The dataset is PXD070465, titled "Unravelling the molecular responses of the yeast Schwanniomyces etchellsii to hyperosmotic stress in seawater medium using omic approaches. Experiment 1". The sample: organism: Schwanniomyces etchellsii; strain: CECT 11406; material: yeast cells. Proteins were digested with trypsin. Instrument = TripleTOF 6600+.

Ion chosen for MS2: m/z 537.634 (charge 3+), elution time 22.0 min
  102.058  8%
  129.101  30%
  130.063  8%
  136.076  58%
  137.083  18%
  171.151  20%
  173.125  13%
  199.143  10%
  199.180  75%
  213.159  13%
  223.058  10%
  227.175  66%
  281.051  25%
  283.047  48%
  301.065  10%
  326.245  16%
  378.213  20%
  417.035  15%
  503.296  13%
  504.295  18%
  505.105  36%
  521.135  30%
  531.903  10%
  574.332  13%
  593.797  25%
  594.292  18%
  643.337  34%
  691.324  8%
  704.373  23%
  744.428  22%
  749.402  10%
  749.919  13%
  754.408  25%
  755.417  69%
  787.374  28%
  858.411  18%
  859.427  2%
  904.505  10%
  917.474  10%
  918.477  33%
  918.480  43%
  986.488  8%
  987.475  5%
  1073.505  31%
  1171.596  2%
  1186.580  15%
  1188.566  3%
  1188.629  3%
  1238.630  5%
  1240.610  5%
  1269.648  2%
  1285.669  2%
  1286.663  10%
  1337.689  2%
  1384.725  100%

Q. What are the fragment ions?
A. y1-H2O 129.10, a2 199.18, b2 227.18, b3 326.25, y10++ 593.80, y11++ 643.34, y13++ 749.40, y6 787.37, y7 858.41, y8 986.49, y9 1073.51, y10 1186.58, y11 1285.67, y12 1384.73

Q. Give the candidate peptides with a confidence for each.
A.
1. LIVVLSQAC[Carbamidomethyl]LETHK 99%